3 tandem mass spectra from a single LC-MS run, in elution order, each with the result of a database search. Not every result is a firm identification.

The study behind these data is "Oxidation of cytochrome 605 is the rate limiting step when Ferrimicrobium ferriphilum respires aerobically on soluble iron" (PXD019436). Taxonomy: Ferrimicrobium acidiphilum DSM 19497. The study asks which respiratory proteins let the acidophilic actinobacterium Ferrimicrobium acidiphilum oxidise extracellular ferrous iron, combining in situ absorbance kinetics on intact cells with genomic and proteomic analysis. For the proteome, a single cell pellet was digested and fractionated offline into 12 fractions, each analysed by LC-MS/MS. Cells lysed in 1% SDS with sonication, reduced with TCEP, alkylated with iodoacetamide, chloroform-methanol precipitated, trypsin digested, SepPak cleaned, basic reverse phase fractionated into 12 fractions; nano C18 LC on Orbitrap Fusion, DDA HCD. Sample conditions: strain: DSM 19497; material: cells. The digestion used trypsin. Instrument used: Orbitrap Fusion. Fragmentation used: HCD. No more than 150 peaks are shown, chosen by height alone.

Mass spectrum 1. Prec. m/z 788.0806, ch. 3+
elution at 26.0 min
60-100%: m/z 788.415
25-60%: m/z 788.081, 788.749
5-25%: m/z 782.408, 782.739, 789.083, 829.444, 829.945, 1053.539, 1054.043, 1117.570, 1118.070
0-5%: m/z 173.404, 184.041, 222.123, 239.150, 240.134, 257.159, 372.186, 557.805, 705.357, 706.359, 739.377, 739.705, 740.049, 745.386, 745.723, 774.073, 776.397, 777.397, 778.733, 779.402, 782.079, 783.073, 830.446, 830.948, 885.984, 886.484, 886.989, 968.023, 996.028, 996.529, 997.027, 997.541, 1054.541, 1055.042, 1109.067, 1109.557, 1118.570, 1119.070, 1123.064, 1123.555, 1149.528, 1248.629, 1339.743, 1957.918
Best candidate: KQN(deam)GYIPGVRPGQATQQYLSR
Posterior probability: 0.90
PTMs: deamidation on N3
Calculated mass: 2361.2189 Da
Precursor error: +0.4 ppm
Matched intensity: 97%
Neutral mass: 2361.220 Da
Residues the ladder does not order: G4-Y5, P7-R10, P11-R21
Interpreted peaks:
ion	m/z
b2-18	239.150
b2-17	240.134
b2	257.159
b3	372.186
b10^2+	557.805
b6	705.357
b6 isotope	706.359
y20^3+	745.386
y20^3+ isotope	745.723
y6-18	776.397
y6-18 isotope	777.397
p-18^3+	782.079
p-17^3+	782.408
p-17^3+ isotope	782.739
p-17^3+ 2nd isotope	783.073
p^3+	788.081
p^3+ isotope	788.415
p^3+ 2nd isotope	788.749
p^3+ 3rd isotope	789.083
y15^2+	829.444
y15^2+ isotope	829.945
y15^2+ 2nd isotope	830.446
y15^2+ 3rd isotope	830.948
y16^2+	885.984
y16^2+ isotope	886.484
y16^2+ 2nd isotope	886.989
y18^2+	996.028
y18^2+ isotope	996.529
y18^2+ 2nd isotope	997.027
y19^2+	1053.539
y19^2+ isotope	1054.043
y19^2+ 2nd isotope	1054.541
y19^2+ 3rd isotope	1055.042
y20-17^2+	1109.067
y20^2+	1117.570
y20^2+ isotope	1118.070
y20^2+ 2nd isotope	1118.570
y20^2+ 3rd isotope	1119.070
y11	1248.629

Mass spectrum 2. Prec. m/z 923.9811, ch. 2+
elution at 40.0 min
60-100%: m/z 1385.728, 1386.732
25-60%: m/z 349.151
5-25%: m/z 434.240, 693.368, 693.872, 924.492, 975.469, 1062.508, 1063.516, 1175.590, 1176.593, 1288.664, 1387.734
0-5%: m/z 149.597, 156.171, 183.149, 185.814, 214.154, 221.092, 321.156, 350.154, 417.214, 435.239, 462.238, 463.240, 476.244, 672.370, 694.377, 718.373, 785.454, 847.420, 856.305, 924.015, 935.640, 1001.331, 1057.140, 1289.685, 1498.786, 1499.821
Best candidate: YGQIPLLSQQ(deam)IEEATR
Posterior probability: 0.90
Other possibilities: YGQIPLLSQ(deam)QIEEATR (prob. 0.05)
PTMs: deamidation on Q10
Calculated mass: 1845.9472 Da
Precursor error: +0.2 ppm
Matched intensity: 91%
Neutral mass: 1845.948 Da
Residues the ladder does not order: Y1-G2, I11-E12, E13-R16
Interpreted peaks for the leading candidate:
ion	m/z
b2	221.092
a3	321.156
b3	349.151
b3 isotope	350.154
a4	434.240
a4 isotope	435.239
b4	462.238
b4 isotope	463.240
y4	476.244
b6	672.370
y12^2+	693.368
y12^2+ isotope	693.872
y12^2+ 2nd isotope	694.377
y6	718.373
b7	785.454
y7	847.420
y8	975.469
y9	1062.508
y9 isotope	1063.516
y10	1175.590
y10 isotope	1176.593
y11	1288.664
y12	1385.728
y12 isotope	1386.732
y12 2nd isotope	1387.734

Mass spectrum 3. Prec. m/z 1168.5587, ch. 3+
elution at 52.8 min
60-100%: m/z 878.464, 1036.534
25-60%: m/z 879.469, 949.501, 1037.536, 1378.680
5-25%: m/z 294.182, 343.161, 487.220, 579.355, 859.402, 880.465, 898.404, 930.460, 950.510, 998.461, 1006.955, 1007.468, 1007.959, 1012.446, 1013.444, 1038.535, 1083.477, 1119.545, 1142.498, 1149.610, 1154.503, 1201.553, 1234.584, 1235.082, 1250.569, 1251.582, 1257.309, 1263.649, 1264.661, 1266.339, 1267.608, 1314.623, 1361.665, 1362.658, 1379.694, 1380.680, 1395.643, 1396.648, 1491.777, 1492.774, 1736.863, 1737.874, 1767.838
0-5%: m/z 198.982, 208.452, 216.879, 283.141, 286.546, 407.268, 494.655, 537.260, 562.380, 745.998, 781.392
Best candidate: YFSNAN(deam)SLNAALQSGQ(deam)VNMIDNLSAPSDATLFK
Posterior probability: 0.30
Other possibilities: YFSN(deam)ANSLNAALQSGQ(deam)VNMIDNLSAPSDATLFK (prob. 0.30); YFSNAN(deam)SLNAALQ(deam)SGQVNMIDNLSAPSDATLFK (prob. 0.10); YFSN(deam)ANSLNAALQ(deam)SGQVNMIDNLSAPSDATLFK (prob. 0.10)
Neutral mass: 3502.654 Da
Interpreted peaks for the leading candidate:
ion	m/z
a2	283.141
y2	294.182
Q(deam)VN internal	343.161
y3	407.268
y5	579.355
y8	878.464
y8 isotope	879.469
y8 2nd isotope	880.465
b8	898.404
y9	949.501
y9 isotope	950.510
b9	1012.446
b9 isotope	1013.444
y10	1036.534
y10 isotope	1037.536
y10 2nd isotope	1038.535
b10	1083.477
y11	1149.610
b11	1154.503
b12-17	1250.569
b12-17 isotope	1251.582
y12	1263.649
y12 isotope	1264.661
b12	1267.608
y13-17	1361.665
y13-17 isotope	1362.658
y13	1378.680
y13 isotope	1379.694
b13	1395.643
b13 isotope	1396.648
y14	1491.777
y14 isotope	1492.774
y16	1736.863
y16 isotope	1737.874
b17	1767.838